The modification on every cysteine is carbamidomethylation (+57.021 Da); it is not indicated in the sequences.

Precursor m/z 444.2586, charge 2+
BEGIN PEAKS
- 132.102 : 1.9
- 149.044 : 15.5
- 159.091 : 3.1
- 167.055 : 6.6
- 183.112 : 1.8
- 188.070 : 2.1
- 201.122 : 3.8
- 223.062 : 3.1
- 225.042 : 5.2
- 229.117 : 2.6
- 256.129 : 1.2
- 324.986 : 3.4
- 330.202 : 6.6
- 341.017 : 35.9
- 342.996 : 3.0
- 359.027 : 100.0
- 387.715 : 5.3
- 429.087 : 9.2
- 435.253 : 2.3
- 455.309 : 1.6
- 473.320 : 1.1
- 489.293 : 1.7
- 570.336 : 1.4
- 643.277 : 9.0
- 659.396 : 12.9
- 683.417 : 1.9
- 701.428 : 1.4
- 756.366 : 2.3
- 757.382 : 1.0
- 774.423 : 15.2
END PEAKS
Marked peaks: [(659.396, "y5"), (330.202, "y5++"), (774.423, "y6 +D"), (387.715, "y6++"), (229.117, "b2 +LD"), (570.336, "b5 +RKG"), (683.417, "b6 +L"), (201.122, "a2"), (435.253, "prec-H2O++"), (455.309, "int(RKGL)"), (159.091, "imm W")]
Best hit: LDRKGLW
ID confidence: 65%
Lower-ranked matches: LDGIRKW (prob. 10%); something unlisted (prob. 25%)
The evidence is split between these peptides.

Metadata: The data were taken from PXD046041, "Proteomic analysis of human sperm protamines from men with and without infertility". The origin of the sample is Homo sapiens. The study assesses protamine isoforms and post-translational modifications in human sperm to find how they differ in infertile men with reduced sperm motility or low sperm count. Sperm from fertile normozoospermic men, infertile asthenozoospermic men and infertile oligoasthenoteratozoospermic men were analysed by top-down and bottom-up LC-MS. These bottom-up runs digest gel-isolated protamine bands with trypsin, chymotrypsin or elastase. The sample: material: sperm; extract: acid-extracted protamines, gel bands of protamine 1 and 2. Proteolytic enzyme: chymotrypsin. Measurements were performed with Orbitrap Fusion Lumos as the instrument.